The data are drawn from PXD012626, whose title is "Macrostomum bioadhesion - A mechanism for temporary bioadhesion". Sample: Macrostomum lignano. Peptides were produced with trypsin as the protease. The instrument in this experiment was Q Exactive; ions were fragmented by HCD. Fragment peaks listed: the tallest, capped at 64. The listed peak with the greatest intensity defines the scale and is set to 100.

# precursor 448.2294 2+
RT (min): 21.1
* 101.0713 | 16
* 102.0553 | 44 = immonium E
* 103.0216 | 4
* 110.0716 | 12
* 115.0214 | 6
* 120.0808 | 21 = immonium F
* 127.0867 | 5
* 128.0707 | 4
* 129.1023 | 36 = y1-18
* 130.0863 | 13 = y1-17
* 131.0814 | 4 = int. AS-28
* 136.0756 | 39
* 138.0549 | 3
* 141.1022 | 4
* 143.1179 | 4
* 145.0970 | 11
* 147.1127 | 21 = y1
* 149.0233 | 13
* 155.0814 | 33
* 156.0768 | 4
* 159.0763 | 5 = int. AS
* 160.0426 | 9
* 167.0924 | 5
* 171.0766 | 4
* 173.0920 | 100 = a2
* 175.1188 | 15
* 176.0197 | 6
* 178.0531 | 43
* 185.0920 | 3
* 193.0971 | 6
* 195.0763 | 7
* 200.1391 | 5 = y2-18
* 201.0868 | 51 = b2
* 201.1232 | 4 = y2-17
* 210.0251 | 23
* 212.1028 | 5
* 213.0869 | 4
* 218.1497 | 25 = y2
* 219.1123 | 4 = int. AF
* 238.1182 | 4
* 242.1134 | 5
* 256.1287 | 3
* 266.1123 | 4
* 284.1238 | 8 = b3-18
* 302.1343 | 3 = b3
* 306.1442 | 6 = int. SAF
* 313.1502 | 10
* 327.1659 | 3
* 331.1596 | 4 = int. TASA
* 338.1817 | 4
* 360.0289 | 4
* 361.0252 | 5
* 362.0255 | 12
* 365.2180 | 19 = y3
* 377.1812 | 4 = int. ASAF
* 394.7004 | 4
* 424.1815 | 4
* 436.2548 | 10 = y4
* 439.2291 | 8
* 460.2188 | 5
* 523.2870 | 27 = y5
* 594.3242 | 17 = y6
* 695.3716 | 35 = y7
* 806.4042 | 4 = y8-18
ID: AETASAFAK
Confidence: 99%
Close rivals: -
Modified residues: none | Molecular formula: C39H62N10O14 | Error: -0.5 ppm | Backbone bonds with an ion: 7 of 8 | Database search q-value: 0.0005 | Observed mass: 894.444 Da | Order taken from the database: A1-E2